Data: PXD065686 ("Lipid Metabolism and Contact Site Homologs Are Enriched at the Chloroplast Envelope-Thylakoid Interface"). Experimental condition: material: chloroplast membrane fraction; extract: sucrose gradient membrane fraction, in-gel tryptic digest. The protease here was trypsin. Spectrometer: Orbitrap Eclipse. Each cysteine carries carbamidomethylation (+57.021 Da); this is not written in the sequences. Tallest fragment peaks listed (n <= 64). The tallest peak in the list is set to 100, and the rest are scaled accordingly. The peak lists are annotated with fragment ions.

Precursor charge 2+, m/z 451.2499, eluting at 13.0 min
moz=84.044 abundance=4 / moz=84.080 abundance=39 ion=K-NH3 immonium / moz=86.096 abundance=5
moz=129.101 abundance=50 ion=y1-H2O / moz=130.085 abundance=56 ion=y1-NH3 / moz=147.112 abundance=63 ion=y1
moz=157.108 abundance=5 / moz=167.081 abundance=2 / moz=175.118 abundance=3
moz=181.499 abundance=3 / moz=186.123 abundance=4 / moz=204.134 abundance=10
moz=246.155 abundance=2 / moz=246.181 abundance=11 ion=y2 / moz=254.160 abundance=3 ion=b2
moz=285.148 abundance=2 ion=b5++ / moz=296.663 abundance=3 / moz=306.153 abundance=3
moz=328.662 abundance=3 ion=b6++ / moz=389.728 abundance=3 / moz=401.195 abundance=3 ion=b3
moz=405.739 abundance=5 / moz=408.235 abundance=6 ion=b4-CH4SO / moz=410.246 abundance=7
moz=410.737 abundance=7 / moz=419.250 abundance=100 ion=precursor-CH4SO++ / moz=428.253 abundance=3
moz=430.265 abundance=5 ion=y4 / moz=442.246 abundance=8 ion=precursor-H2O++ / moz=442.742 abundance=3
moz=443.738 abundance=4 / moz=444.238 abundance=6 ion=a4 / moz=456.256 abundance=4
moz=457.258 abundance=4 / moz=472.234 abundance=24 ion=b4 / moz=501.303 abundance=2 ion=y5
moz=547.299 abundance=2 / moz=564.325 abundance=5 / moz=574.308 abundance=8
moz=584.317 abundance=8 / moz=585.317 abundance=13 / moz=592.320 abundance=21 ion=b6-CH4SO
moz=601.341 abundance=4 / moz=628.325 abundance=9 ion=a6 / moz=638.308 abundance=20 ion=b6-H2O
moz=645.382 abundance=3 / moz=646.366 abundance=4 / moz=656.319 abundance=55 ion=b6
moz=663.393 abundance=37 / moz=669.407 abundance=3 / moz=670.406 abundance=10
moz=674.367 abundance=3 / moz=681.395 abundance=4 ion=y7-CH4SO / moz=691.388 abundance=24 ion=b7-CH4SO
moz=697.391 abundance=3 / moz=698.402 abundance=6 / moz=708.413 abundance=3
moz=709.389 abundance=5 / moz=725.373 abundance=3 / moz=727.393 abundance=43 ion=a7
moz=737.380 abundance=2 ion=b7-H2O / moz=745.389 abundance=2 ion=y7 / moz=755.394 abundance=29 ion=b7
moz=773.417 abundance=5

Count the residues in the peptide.
The peptide is 8 residues long.

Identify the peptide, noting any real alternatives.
{"RPM(+15.99)APSVK": "99%"}